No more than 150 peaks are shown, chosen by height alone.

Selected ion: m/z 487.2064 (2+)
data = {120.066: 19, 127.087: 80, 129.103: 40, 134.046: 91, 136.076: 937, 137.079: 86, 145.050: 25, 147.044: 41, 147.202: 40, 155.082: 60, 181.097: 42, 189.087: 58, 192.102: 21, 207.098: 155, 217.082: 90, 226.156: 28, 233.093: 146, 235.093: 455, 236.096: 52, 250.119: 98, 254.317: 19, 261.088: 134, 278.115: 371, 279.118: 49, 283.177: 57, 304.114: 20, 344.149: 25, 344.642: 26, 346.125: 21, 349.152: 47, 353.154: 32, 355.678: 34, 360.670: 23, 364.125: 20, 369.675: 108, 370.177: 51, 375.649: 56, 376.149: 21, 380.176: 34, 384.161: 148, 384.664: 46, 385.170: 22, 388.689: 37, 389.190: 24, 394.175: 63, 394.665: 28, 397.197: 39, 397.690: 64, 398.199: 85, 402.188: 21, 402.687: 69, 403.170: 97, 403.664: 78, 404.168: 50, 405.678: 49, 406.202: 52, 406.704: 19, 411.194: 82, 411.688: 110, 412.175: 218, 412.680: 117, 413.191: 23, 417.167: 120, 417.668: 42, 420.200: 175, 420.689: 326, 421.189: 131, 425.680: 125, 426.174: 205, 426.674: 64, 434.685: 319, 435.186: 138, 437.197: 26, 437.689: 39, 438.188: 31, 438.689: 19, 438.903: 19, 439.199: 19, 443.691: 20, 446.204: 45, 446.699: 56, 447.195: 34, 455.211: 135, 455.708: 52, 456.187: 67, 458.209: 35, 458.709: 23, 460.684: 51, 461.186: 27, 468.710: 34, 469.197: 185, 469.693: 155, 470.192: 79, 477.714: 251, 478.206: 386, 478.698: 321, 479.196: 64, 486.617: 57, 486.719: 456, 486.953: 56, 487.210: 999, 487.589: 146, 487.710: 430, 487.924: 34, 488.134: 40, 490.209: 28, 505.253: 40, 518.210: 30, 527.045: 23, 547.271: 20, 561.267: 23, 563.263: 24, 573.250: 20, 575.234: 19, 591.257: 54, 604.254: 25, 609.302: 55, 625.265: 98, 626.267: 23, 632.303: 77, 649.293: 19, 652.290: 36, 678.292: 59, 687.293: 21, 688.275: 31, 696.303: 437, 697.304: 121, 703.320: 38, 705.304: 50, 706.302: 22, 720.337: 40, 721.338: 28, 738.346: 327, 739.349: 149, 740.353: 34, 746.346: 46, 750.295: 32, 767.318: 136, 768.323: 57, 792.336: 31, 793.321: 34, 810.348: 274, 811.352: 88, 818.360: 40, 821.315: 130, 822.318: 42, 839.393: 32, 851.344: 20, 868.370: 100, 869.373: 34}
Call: YNARM[Oxidation]DTS
How sure: 0.99
PTMs: oxidation on M5; Mass error: +1.2 ppm; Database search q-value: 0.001; Protein's organism: Homo sapiens; Order taken from the database: none
Ions assigned:
y2: 207.10
y5: 625.27
y6: 696.30
y7: 810.35
y7++: 405.68
b2: 278.12
b3: 349.15
b4: 505.25
b5: 652.29
b6: 767.32
b6++: 384.16
b7: 868.37
b7++: 434.69
y2-H2O: 189.09
y3-H2O: 304.11
y5-CH4SO: 561.27
y6-CH4SO: 632.30
y6-H2O: 678.29
y7-CH4SO: 746.35
y7-H2O: 792.34
y7-NH3: 793.32
b2-NH3: 261.09
b6-CH4SO: 703.32
b6-NH3: 750.30
b6-NH3++: 375.65
b7-NH3: 851.34
b7-H2O++: 425.68
b7-NH3++: 426.17
a2: 250.12
precursor-CH4SO++: 455.21
precursor-H2O++: 478.21
precursor-NH3++: 478.70
precursor++: 487.21
int. DT: 217.08
int. ARM[Oxidation]D: 490.21
imm(Y): 136.08
imm(Y) iso1: 137.08
b2 iso1: 279.12
b6-NH3++ iso1: 376.15
b6++ iso1: 384.66
b7-NH3++ iso1: 426.67
b7++ iso1: 435.19
precursor-CH4SO++ iso1: 455.71
precursor-NH3++ iso1: 479.20
precursor++ iso1: 487.71
y5 iso1: 626.27
y6 iso1: 697.30
b6 iso1: 768.32
y7 iso1: 811.35
b7 iso1: 869.37
Likely interfering peptide: GPKDGPGETD/2 at m/z 486.72, with y1 134.05, b2 155.08, y2 235.09, b3 283.18, y5 518.21, y6 575.23, b7 609.30, b8 738.35, y8 818.36, b9 839.39

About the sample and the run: Sample species: Homo sapiens. Experimental condition: strain: A375; material: melanoma cells; genotype: wild type; extract: MHC class I immunopeptides (mild acid elution); method: Orbitrap Astral, data dependent acquisition. These peptides were analyzed without prior protease digestion. Method used for fragmentation: HCD.